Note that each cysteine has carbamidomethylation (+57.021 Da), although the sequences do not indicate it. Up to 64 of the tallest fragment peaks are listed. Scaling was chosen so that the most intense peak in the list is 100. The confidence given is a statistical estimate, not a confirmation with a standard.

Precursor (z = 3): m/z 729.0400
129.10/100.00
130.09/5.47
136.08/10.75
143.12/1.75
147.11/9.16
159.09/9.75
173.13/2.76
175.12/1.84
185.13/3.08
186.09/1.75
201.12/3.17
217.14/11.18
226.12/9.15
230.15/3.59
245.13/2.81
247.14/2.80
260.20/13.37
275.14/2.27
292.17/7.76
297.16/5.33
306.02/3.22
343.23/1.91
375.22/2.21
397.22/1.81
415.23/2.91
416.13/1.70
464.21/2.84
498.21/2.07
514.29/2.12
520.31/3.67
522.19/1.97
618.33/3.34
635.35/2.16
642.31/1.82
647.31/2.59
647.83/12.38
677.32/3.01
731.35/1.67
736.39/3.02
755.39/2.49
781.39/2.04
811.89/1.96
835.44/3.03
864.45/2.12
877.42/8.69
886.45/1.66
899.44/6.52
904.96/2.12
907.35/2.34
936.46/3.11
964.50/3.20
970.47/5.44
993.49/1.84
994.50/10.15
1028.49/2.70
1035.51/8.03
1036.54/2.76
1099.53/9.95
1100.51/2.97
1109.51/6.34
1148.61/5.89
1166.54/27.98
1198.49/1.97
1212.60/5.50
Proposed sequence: ANKTVDDTKLAEYTDLM[+15.9949]LK (confidence 99%)
Molecular formula: C94H157N23O34S
Monoisotopic mass: 2184.0984 Da
Backbone bonds with an ion: 13 of 18
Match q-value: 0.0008
Source protein: Calbindin (CALB1, P05937)
Organism: Homo sapiens
Order not fixed by the main ion series: A1-N2, D6-K9, L16-M17
Fragment matches:
  129.10 y1-H2O
  130.09 y1-NH3
  136.08 imm. Y
  147.11 y1
  186.09 b2
  260.20 y2
  297.16 b3-NH3
  397.22 b4-H2O
  415.23 b4
  514.29 b5
  520.31 y4
  618.33 y5-NH3
  635.35 y5
  736.39 y6
  877.42 y15-NH3 2+
  899.44 y7
  936.46 y16 2+
  964.50 y8-CH4SO
  1028.49 y8
  1099.53 y9
  1148.61 y10-CH4SO
  1212.60 y10

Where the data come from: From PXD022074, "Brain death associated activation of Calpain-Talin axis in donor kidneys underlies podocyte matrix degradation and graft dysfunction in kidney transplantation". The sample was prepared from Homo sapiens. Sample conditions: run type: fraction series; material: kidney cortex biopsy, pooled; fraction: gel slice 18. Peptides were generated by digestion with trypsin. MS used: Q Exactive HF.